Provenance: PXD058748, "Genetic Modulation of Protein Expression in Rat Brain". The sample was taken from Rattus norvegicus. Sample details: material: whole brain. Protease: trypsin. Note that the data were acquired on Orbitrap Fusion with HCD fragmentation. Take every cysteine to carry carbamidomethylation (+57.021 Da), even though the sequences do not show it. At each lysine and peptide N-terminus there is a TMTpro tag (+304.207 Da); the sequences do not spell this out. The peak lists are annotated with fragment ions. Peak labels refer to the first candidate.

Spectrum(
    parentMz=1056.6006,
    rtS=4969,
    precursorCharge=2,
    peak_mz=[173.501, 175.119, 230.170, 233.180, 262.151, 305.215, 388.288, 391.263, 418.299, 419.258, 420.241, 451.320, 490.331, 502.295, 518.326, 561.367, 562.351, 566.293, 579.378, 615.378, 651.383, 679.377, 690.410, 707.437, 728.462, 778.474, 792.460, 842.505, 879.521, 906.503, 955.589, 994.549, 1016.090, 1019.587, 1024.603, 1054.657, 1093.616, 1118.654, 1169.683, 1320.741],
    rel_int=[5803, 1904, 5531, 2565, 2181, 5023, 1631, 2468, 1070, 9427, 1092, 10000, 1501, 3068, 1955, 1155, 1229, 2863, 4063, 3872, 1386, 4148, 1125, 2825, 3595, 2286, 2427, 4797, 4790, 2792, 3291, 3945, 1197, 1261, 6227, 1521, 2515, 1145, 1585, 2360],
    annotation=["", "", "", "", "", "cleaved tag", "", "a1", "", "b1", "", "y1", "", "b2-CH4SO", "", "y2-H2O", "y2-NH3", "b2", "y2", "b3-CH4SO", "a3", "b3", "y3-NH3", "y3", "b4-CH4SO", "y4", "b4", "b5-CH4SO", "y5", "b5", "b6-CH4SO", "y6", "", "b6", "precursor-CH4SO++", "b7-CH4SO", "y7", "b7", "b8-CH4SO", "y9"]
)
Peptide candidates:
- NM[Oxidation]LINIVDTAQQK, probability 99%
Modifications: oxidation on M2
Elemental formula: C79[13C]14H160N20[15N]4O28S
Matched intensity: 79%
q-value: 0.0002